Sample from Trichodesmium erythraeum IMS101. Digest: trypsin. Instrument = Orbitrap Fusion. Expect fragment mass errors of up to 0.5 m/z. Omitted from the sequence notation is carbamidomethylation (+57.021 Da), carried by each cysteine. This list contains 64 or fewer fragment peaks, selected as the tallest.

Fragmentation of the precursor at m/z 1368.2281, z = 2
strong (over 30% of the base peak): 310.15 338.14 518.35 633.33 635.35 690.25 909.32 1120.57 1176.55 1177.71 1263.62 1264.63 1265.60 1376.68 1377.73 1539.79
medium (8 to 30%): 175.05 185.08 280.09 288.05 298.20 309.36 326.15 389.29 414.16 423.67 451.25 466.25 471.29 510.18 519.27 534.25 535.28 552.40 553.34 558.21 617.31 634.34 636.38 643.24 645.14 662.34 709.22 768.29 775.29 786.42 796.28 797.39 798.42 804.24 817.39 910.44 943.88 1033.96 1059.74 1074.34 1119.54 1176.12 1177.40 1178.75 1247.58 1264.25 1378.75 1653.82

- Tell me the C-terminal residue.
  It is arginine (R).

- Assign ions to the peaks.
  175.05 is y1 +R, 288.05 is y2 +I, 389.29 is y3 +T, 518.35 is y4 +E, 633.33 is y5 +D, 796.28 is y6 +Y, 909.32 is y7 +L, 1119.54 is y9 +PI, 1176.55 is y10 +G, 1263.62 is y11 +S, 1376.68 is y12 +I, 1539.79 is y13 +Y, 1653.82 is y14 +N, 1033.96 is y18++, 1247.58 is y22++, 338.14 is b3-NH3, 451.25 is b4-NH3, 552.40 is b5-NH3, 519.27 is y4 isotope, 634.34 is y5 isotope, 910.44 is y7 isotope, 1177.40 is y10 isotope

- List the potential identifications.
  #1 QLILTTPDLSNYISGPILYDETIR, probability 99%

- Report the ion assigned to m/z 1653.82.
  Ion y14 is the peak at m/z 1653.82: the last 14 residues (NYISGPILYDETIR), charge 1+.